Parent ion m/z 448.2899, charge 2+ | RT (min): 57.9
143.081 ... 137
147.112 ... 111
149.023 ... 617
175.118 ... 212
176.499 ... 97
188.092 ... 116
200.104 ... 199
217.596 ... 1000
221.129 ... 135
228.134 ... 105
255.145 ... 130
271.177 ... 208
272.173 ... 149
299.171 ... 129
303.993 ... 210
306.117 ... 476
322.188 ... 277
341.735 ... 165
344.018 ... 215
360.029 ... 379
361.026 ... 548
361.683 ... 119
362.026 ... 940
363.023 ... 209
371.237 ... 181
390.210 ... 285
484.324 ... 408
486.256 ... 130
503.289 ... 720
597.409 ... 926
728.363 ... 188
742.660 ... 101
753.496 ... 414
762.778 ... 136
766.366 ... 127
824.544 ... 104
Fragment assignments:
143.081	b2
175.118	y1
200.104	b3
228.134	internal-AGV
255.145	y2-NH3
271.177	a4
272.173	y2
299.171	b4
371.237	y3
484.324	y4
597.409	y5
753.496	y7
824.544	y8
Interpretation: AAGVLLVPR - firm
Theoretical neutral mass: 894.5651 Da; Matched intensity: 31%; Bonds covered: 8 of 8; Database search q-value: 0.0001; Protein match: MAP kinase-activating death domain protein isoform X1 (madd, A0AC58G4V6); Stretches of unproven order: none

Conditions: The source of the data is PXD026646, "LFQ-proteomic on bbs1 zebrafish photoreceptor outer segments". Biological source: Danio rerio. Recorded for this sample: material: photoreceptor outer segments (retina); genotype: bbs1 knockout; time: adult, 5 months; extract: sucrose gradient enriched outer segments. Enzyme used for proteolysis: trypsin. Instrument: Q Exactive HF; fragmentation: HCD.